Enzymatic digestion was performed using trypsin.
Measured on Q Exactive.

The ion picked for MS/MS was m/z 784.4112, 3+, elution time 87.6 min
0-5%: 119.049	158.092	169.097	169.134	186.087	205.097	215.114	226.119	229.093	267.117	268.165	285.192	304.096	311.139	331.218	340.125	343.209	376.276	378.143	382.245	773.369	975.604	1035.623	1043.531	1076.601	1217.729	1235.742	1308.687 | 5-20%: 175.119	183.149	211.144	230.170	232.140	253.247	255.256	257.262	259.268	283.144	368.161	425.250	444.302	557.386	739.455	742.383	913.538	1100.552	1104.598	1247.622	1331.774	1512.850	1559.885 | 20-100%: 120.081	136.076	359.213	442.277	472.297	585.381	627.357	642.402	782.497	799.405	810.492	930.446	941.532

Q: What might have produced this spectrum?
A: [TMT6plex]-ELIGPAMYFGLMGDGQPIGR
Match probability: 99%
Alternatives: none close

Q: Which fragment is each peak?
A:
175.119: y1
232.140: y2
442.277: y4
627.357: y6
742.383: y7
799.405: y8
930.446: y9
1043.531: y10
1100.552: y11
1247.622: y12
359.213: b1
472.297: b2
585.381: b3
642.402: b4
739.455: b5
810.492: b6
941.532: b7
1104.598: b8
1308.687: b10
158.092: y1-NH3
215.114: y2-NH3
425.250: y4-NH3
331.218: a1
444.302: a2
557.386: a3
782.497: a6
913.538: a7
1076.601: a8
169.097: PA internal
183.149: PI-CO internal
186.087: GQ internal
205.097: FG internal
211.144: PI internal
226.119: QP internal
268.165: IGP internal
283.144: YF-CO internal
304.096: MGD internal
311.139: YF internal
368.161: YFG internal
120.081: immonium F
136.076: immonium Y
230.170: cleaved tag

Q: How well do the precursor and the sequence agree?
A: With a calculated m/z of 784.4078, the error comes to +4.3 ppm.

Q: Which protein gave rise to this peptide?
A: Probable UDP-arabinopyranose mutase 1 (UPTG, O04300, Pisum sativum), residues 217 to 236 (other genes whose proteins hold it: 1).

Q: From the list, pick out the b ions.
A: b1, b2, b3, b4, b5, b6, b7, b8 and b10.